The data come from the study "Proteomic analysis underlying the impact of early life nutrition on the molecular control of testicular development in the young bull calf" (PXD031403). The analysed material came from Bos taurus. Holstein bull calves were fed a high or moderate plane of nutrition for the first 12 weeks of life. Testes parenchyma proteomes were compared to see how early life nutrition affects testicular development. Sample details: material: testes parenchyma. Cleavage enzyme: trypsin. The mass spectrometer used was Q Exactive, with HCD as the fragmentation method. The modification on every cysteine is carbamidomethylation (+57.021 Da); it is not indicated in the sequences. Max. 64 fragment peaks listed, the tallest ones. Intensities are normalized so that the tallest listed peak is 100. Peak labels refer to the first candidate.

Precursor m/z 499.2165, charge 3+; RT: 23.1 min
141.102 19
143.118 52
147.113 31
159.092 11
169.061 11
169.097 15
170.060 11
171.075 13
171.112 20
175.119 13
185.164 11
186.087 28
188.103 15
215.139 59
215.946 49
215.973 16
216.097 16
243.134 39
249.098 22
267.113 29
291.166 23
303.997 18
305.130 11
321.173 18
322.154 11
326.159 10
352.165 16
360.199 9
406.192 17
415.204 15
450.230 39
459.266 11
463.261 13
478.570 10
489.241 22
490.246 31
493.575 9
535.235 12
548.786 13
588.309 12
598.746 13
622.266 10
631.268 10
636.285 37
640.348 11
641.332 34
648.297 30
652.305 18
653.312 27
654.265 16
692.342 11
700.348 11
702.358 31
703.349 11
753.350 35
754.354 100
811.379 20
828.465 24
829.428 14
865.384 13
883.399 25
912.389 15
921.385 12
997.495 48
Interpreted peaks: 143.118 a2; 636.285 y6; 147.113 y1; 291.166 y3; 171.112 b2; 406.192 y4; 654.265 y11-H2O²⁺; 912.389 y8; 598.746 y10²⁺; 535.235 y5
Possible peptides:
#1 AVEHM(ox)FETEDGSK: 0.99
Molecular formula: C62H94N16O25S | Mass error: -1.3 ppm | Share of listed intensity explained: 17% | Backbone bonds with an ion: 8 of 12 | Source protein: Spindlin 1 (SPIN1, A0A3Q1LH29) | Position in protein: 147-159 | Protein's organism: Bos taurus | Observed mass: 1494.628 Da | Residues the ladder does not order: A1-V2, H4-M5, F6-E7, G11-S12